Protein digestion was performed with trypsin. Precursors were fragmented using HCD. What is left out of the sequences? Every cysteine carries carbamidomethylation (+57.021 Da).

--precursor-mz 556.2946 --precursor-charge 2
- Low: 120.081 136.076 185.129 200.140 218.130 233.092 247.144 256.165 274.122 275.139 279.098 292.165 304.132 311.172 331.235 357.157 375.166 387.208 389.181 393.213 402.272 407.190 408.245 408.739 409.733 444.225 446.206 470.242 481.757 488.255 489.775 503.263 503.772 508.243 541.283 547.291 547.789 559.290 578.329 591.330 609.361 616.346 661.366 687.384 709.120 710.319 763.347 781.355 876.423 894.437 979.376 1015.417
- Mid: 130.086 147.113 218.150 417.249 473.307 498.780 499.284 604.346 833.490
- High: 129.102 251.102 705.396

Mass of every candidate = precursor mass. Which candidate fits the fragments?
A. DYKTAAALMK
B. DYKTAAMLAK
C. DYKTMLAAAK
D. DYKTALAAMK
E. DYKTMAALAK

Answer: E
Number of matched b and y ions: 9 for A, 13 for B, 12 for C, 9 for D and 16 for E.

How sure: 99%
Ions assigned: 147.11 -> y1 | 218.15 -> y2 | 331.24 -> y3 | 402.27 -> y4 | 473.31 -> y5 | 604.35 -> y6 | 705.40 -> y7 | 833.49 -> y8 | 417.25 -> y8 2+ | 498.78 -> y9 2+ | 279.10 -> b2 | 407.19 -> b3 | 508.24 -> b4 | 710.32 -> b6 | 781.36 -> b7 | 894.44 -> b8 | 129.10 -> y1-H2O | 130.09 -> y1-NH3 | 200.14 -> y2-H2O | 687.38 -> y7-H2O | 408.25 -> y8-H2O 2+ | 408.74 -> y8-NH3 2+ | 489.78 -> y9-H2O 2+ | 389.18 -> b3-H2O | 763.35 -> b7-H2O | 876.42 -> b8-H2O | 251.10 -> a2 | 547.29 -> prec-H2O 2+ | 185.13 -> AL internal | 256.17 -> AAL internal | 274.12 -> MAA internal | 292.17 -> YK internal | 304.13 -> TMA internal | 375.17 -> TMAA internal | 387.21 -> MAAL internal | 393.21 -> YKT internal | 136.08 -> imm. Y | 499.28 -> y9 2+ isotope | 547.79 -> prec-H2O 2+ isotope